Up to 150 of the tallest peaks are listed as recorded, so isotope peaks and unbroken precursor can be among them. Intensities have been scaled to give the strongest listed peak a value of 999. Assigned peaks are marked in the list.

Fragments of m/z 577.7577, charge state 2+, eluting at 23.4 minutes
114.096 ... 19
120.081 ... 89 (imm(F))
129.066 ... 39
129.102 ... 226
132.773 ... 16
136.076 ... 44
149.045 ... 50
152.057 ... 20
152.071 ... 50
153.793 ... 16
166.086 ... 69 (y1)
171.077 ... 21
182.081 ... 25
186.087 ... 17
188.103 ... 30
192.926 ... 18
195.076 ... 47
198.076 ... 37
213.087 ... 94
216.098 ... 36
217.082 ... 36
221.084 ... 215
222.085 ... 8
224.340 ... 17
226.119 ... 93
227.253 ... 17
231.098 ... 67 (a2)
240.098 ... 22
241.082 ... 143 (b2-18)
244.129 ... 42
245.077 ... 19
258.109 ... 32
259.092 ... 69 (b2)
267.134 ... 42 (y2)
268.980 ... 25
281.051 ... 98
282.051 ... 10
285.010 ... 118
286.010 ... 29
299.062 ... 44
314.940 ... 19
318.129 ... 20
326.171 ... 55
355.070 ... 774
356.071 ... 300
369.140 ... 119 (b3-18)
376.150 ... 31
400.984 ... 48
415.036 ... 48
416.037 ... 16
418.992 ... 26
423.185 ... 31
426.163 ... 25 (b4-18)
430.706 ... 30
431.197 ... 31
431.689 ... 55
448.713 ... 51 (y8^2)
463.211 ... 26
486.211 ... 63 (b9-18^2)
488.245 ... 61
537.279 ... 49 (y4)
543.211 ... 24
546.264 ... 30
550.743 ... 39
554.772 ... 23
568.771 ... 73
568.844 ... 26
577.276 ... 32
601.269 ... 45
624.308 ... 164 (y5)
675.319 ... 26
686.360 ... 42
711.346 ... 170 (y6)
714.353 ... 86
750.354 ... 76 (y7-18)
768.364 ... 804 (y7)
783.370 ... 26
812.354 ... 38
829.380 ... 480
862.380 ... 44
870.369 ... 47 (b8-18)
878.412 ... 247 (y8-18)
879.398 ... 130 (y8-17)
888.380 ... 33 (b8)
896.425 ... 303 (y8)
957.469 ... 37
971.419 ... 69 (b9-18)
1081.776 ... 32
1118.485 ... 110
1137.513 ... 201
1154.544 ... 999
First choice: EEQGSSRNTF
Estimated confidence: 99%
PTMs: none; Monoisotopic mass: 1153.5000 Da; Precursor mass error: +0.8 ppm; Share of listed intensity explained: 34%; Bonds covered: 7 of 9; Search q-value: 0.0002; Species: Homo sapiens; Measured neutral mass: 1153.501 Da

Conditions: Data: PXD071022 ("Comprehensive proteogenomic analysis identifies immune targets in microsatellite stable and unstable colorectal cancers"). The biological source of the sample is Homo sapiens. Sample conditions: material: primary tumor tissue (rectum); clinical group: rectum adenocarcinoma; extract: HLA class I peptides (W6/32 immunoprecipitation). The peptides were measured without protease digestion. Tandem mass spectra were obtained on Orbitrap Ascend.